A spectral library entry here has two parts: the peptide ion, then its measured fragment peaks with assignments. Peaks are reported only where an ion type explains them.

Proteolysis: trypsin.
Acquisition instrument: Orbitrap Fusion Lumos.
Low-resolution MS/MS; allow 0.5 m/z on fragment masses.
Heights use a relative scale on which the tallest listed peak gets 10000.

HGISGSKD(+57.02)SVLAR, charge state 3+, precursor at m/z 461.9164
175.18	1416 = y1
195.12	1200 = b2
308.23	1265 = b3
359.26	4199 = y3
420.38	1942 = b8^2
423.46	1609 = y7^2
458.35	2338 = y4
521.31	1608 = b6-H2O
539.05	6333 = y10^2
545.39	7261 = y5
595.46	1564 = y11^2
623.94	5605 = y12^2
667.38	1418 = b7
717.44	10000 = y6
845.56	984 = y7
1076.70	1301 = y10
Probability correct: 90%

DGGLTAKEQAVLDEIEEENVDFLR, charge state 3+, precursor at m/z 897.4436
175.11	405 = y1
288.22	328 = y2
343.13	421 = b4
435.28	1479 = y3
444.28	400 = b5
450.92	448 = b9^2
486.46	1327 = b10^2
497.29	415 = b6-H2O
515.30	367 = b6
535.93	1371 = b11^2
550.35	1952 = y4
592.43	666 = b12^2
643.36	378 = b7
649.57	1515 = y5 or b13^2
714.52	729 = b14^2
763.45	2368 = y6
772.36	637 = b8
874.51	599 = y7-H2O
883.52	383 = b9-NH3
892.50	2961 = y7
900.50	1024 = b9
953.57	417 = b10-H2O
971.49	3916 = b10
1003.53	845 = y8-H2O
1021.53	5117 = y8
1052.64	667 = b11-H2O
1070.60	4556 = b11
1132.57	1902 = y9-H2O
1150.59	10000 = y9
1183.65	1305 = b12
1245.66	405 = y10-H2O
1263.69	3340 = y10
1298.72	1158 = b13
1374.74	541 = y11-H2O
1392.77	1451 = y11
1427.77	1825 = b14
1489.75	460 = y12-H2O
1507.73	2473 = y12
1540.84	411 = b15
1620.84	1202 = y13
Probability correct: 99%